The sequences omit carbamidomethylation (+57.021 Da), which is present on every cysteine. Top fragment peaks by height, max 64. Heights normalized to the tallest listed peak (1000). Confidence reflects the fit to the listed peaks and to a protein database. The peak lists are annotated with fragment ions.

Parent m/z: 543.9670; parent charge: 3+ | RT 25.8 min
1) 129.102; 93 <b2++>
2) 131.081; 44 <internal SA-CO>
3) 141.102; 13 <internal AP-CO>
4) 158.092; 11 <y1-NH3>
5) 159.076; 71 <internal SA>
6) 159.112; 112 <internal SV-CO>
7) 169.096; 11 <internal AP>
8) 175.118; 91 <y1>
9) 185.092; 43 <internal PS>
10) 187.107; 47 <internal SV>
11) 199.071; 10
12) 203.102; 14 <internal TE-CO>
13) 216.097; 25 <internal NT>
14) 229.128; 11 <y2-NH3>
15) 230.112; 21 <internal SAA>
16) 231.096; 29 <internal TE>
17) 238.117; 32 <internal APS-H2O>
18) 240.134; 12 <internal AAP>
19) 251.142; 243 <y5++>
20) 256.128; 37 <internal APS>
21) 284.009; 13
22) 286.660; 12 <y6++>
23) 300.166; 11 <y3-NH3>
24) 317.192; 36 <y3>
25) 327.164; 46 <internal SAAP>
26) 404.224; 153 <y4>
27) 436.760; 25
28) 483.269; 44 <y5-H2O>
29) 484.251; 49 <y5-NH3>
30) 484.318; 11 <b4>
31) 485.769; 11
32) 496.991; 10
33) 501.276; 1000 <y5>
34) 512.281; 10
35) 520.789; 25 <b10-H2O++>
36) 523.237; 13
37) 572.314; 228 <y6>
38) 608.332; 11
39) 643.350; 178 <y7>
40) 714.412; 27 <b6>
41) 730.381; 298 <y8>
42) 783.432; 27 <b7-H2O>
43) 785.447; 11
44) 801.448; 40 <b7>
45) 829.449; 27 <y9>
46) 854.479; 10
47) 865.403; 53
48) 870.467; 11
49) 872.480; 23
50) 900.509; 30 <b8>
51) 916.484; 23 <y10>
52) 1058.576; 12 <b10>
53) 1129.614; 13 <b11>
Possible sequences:
  KKLNTESVSAAPSAAR | 99%
PTMs: none
Formula: C68H120N22O24
Mass error: -3.3 ppm
Explained intensity: 94%
Bond coverage: 11 of 15
Neutral mass: 1628.879 Da
Residues whose order the peaks leave open: L3-N4, T5-E6

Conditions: Species sampled: Homo sapiens. Fragmentation mode: HCD.